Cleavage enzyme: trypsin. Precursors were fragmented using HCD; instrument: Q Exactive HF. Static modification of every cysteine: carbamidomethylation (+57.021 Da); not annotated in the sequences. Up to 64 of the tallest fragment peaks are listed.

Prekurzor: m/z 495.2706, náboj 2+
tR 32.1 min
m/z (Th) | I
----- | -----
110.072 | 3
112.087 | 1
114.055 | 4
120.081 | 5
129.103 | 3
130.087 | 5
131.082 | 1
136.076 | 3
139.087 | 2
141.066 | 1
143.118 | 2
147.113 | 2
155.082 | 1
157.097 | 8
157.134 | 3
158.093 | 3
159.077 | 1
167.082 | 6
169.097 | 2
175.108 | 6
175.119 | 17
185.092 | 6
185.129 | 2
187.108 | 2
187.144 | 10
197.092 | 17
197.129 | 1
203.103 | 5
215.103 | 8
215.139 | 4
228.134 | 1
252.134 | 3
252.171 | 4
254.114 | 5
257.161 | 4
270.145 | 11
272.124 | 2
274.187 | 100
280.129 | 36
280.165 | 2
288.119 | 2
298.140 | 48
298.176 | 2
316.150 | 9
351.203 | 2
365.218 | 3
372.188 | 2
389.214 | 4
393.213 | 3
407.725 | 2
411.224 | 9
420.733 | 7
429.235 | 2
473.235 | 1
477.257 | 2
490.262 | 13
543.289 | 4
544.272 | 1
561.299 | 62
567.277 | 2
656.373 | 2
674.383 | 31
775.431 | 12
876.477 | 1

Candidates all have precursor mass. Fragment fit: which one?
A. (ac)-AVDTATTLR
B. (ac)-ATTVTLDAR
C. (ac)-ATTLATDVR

C, which is (ac)-ATTLATDVR. Counting the matched b and y ions gives 4 for A, 7 for B and 12 for C.

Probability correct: 99%
Fragment annotation: 112.087: imm R-NH3, 114.055: b1, 157.134: internal LA-CO, 158.093: y1-NH3, 175.108: internal TT-CO, 175.119: y1, 185.092: internal TT-H2O, 185.129: internal LA, 187.108: a2, 187.144: internal TL-CO, 197.092: b2-H2O, 197.129: internal TL-H2O, 203.103: internal TT, 215.103: b2, 215.139: internal TL, 257.161: y2-NH3, 274.187: y2, 288.119: internal ATD, 298.140: b3-H2O, 316.150: b3, 372.188: y3-NH3, 389.214: y3, 411.224: b4-H2O, 429.235: b4, 473.235: y4-NH3, 490.262: y4, 543.289: y5-H2O, 544.272: y5-NH3, 561.299: y5, 656.373: y6-H2O, 674.383: y6, 775.431: y7, 876.477: y8